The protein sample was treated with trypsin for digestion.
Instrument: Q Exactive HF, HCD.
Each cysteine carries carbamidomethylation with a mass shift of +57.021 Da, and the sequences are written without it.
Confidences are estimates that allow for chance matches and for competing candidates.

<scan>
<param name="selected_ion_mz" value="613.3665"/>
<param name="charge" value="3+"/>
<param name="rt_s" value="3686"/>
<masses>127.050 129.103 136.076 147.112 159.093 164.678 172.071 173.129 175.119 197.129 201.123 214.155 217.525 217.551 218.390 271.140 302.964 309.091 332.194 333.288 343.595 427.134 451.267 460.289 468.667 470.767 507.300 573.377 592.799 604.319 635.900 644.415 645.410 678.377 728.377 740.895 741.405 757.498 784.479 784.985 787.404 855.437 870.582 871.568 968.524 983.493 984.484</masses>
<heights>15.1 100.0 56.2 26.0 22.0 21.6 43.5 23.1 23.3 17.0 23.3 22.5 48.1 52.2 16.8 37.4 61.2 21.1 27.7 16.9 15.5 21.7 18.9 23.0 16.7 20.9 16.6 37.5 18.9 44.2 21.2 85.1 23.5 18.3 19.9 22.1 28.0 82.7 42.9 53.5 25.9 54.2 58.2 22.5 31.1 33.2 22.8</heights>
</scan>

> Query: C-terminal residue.
That is lysine (K).

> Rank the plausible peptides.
{"NGVGKVGDQILLAIKGQK": "secure, 99%"}

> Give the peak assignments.
129.103 y1-18
147.112 y1
172.071 b2
271.140 b3
332.194 y3
460.289 y4
573.377 y5
644.415 y6
757.498 y7
784.479 y15^2+
784.985 y15^2+ M+1
855.437 b9
870.582 y8
968.524 b10

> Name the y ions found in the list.
y1, y3, y4, y5, y6, y7, y8 and y15.